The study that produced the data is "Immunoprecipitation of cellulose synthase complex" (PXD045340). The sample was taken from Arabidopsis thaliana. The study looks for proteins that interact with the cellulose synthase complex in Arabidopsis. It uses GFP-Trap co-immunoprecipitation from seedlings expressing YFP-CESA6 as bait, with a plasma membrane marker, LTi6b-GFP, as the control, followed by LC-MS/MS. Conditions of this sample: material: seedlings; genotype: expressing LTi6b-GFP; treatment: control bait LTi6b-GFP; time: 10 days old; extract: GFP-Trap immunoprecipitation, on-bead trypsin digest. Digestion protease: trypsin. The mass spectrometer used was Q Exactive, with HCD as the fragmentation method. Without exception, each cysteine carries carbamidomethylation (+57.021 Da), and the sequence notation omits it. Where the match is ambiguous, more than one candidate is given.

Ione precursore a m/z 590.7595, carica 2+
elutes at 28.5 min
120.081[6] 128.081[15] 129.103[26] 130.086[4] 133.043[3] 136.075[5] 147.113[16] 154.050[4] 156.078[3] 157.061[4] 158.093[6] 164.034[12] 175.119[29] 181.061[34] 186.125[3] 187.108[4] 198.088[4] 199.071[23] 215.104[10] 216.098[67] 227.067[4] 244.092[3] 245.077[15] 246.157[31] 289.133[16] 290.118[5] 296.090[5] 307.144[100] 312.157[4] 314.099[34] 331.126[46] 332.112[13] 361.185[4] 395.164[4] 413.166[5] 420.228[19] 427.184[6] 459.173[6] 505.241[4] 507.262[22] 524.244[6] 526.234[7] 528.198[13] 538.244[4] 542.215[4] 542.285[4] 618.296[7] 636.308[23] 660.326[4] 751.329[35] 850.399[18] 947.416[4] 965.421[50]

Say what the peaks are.
129.103 = y(1)-H2O, 130.086 = y(1)-NH3, 133.043 = Imm-C(cam), 147.113 = y(1), 187.108 = internal DV-CO, 198.088 = b(2)-H2O, 199.071 = b(2)-NH3, 215.104 = internal DV, 216.098 = b(2), 227.067 = internal DE-H2O, 244.092 = internal QD, 245.077 = internal DE, 289.133 = y(2)-H2O, 290.118 = y(2)-NH3, 307.144 = y(2), 314.099 = b(3)-NH3, 331.126 = b(3), 332.112 = internal DES, 413.166 = b(4)-NH3, 420.228 = y(3), 459.173 = internal DVDE, 507.262 = y(4), 528.198 = b(5)-NH3, 538.244 = y(9)-H2O^2, 618.296 = y(5)-H2O, 636.308 = y(5), 751.329 = y(6), 850.399 = y(7), 947.416 = y(8)-H2O, 965.421 = y(8)

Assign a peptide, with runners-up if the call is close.
SQDVDESICK (very strong)